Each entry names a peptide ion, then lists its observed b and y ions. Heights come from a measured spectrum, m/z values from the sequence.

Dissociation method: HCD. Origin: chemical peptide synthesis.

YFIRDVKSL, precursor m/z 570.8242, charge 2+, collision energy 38
<132.102, 527> <y1>
<219.134, 393> <y2>
<311.139, 313> <b2>
<347.229, 78> <y3>
<505.277, 311> <b8^2>
<580.324, 147> <b4>
<695.351, 999> <b5>
<717.425, 115> <y6>
<794.420, 308> <b6>
<830.509, 239> <y7>
<922.515, 719> <b7>
<977.578, 219> <y8>

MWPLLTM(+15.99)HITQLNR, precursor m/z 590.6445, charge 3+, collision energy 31
<175.119, 124> <y1>
<289.162, 33> <y2>
<318.127, 301> <b2>
<402.246, 32> <y3>
<530.305, 85> <y4>
<565.293, 115> <y9^2>
<621.835, 257> <y10^2>
<631.352, 350> <y5>
<678.377, 214> <y11^2>
<726.903, 999> <y12^2>
<744.436, 190> <y6>
<881.495, 202> <y7>
<1129.578, 82> <y9>

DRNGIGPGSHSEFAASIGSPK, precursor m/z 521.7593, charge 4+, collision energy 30
<147.113, 252> <y1>
<244.166, 475> <y2>
<251.155, 94> <y5^2>
<294.671, 86> <y6^2>
<331.198, 82> <y3>
<386.178, 49> <b3>
<388.219, 712> <y4>
<443.200, 457> <b4>
<491.244, 85> <y15^3>
<496.239, 163> <b10^2>
<501.303, 336> <y5>
<539.755, 60> <b11^2>
<556.284, 342> <b5>
<588.335, 732> <y6>
<604.276, 589> <b12^2>
<613.305, 276> <b6>
<615.809, 56> <y12^2>
<659.372, 317> <y7>
<677.810, 919> <b13^2>
<687.836, 138> <y14^2>
<713.329, 999> <b14^2>
<730.409, 95> <y8>
<736.362, 228> <y15^2>
<748.847, 314> <b15^2>
<764.873, 453> <y16^2>
<767.379, 54> <b8>
<792.363, 138> <b16^2>

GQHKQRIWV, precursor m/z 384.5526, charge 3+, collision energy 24
<118.086, 447> <y1>
<186.087, 162> <b2>
<226.124, 13> <b4^2>
<304.166, 82> <y2>
<323.146, 72> <b3>
<368.204, 274> <b6^2>
<415.256, 169> <y6^2>
<424.746, 366> <b7^2>
<451.241, 40> <b4>
<483.785, 999> <y7^2>
<517.786, 908> <b8^2>
<573.351, 42> <y4>
<701.409, 121> <y5>
<829.504, 42> <y6>
<848.485, 33> <b7>

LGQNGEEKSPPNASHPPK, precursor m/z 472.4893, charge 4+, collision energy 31
<147.113, 225> <y1>
<171.113, 264> <b2>
<244.166, 163> <y2>
<341.218, 672> <y3>
<424.225, 292> <y8^2>
<472.751, 999> <y9^2>
<516.267, 81> <y10^2>
<530.262, 116> <y15^3>
<565.309, 104> <y5>
<591.955, 260> <y17^3>
<636.346, 125> <y6>
<644.836, 119> <y12^2>
<709.357, 87> <y13^2>
<737.868, 245> <y14^2>
<750.389, 196> <y7>
<794.889, 453> <y15^2>
<847.442, 267> <y8>
<944.495, 165> <y9>